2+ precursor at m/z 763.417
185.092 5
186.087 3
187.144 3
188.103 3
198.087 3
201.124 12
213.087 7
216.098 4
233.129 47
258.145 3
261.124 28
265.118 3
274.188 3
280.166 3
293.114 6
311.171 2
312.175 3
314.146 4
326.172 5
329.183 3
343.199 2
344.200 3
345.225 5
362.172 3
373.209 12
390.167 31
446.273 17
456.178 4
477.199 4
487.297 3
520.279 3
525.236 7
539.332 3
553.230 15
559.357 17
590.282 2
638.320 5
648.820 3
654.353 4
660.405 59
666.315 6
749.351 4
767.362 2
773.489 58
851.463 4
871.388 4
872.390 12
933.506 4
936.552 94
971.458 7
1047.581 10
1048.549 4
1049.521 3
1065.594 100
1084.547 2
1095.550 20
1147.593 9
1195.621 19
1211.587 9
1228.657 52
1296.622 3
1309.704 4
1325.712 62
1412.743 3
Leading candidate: LSPYEYLTITAVR (99%)
PTMs: none
Bond coverage: 11 of 12
Protein match: Chromatin structure-remodeling complex protein RSC8 (RSC8, P43609)
Position in protein: 131-143
Organism: Saccharomyces cerevisiae
Residues whose order the peaks leave open: V12-R13
Assigned peaks:
274.188 → y2
345.225 → y3
446.273 → y4
559.357 → y5
660.405 → y6
773.489 → y7
936.552 → y8
1065.594 → y9
1228.657 → y10
1325.712 → y11
1412.743 → y12
201.124 → b2
590.282 → b5
1047.581 → y9-H2O
654.353 → y11-H2O(2+)
280.166 → b3-H2O
185.092 → int(SP)
233.129 → int(PY-CO)
261.124 → int(PY)
265.118 → int(YE-CO)
293.114 → int(YE)
390.167 → int(PYE)
456.178 → int(YEY)
477.199 → int(SPYE)
553.230 → int(PYEY)
666.315 → int(PYEYL)
767.362 → int(PYEYLT)

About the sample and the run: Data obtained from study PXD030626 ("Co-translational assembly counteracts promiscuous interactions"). Source species: Saccharomyces cerevisiae. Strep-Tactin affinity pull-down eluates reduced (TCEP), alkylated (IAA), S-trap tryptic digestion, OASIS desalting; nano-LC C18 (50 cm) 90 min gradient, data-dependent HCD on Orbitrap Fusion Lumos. Recorded for this sample: material: affinity pull-down eluate. The protease used was trypsin. The peptides were measured on Orbitrap Fusion Lumos. Fragment peaks have been charge-reduced to 1+ wherever their charge could be determined.